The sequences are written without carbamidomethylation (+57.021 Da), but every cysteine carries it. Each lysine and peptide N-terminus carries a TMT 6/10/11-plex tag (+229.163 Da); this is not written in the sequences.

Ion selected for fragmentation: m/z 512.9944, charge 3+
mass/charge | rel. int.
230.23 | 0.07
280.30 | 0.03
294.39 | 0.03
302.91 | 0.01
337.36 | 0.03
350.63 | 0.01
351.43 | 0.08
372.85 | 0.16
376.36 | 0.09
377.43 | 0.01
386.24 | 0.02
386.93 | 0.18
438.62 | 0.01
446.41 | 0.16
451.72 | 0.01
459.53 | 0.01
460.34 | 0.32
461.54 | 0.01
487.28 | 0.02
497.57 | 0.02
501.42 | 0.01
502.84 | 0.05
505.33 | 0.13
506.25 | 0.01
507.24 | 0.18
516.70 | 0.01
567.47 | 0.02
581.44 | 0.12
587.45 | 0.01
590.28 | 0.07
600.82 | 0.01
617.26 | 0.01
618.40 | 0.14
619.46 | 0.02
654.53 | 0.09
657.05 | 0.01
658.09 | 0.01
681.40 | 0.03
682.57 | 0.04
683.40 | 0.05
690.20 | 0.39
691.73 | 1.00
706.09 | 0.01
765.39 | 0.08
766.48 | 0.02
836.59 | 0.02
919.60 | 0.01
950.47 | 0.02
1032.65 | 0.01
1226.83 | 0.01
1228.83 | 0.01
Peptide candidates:
1. KNAFIEK - 99%
Mods: only the fixed ones; Monoisotopic mass: 1535.9644 Da; Intensity explained: 39%; Cleavages seen: 6 of 6; Protein match: 60S acidic ribosomal protein P0 (PAPYR_723, A0ABQ8UW67); Residues: 14-20; Taxon: Paratrimastix pyriformis; Measured neutral mass: 1535.961 Da; Order taken from the database: none
What each peak is: {"b_1²⁺": 294.39, "b_2²⁺": 351.43, "y_1": 376.36, "y_1 isotope": 377.43, "b_3²⁺": 386.93, "b_4²⁺": 460.34, "y_2": 505.33, "y_2 isotope": 506.25, "precursor-H2O³⁺": 507.24, "b_6²⁺": 581.44, "y_3": 618.40, "y_3 isotope": 619.46, "b_2-H2O": 683.40, "y_4": 765.39, "y_4 isotope": 766.48, "y_5": 836.59, "b_4": 919.60, "y_6": 950.47}

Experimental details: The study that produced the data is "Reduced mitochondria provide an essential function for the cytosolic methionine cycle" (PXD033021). The sample was taken from Paratrimastix pyriformis. Recorded for this sample: material: cells; tmt channels: differential centrifugation subcellular fractions (LOPIT). The proteins were cleaved with trypsin. Instrument used: Orbitrap Fusion. Fragmentation used: CID. The fragment scans are low resolution (about ±0.5 m/z).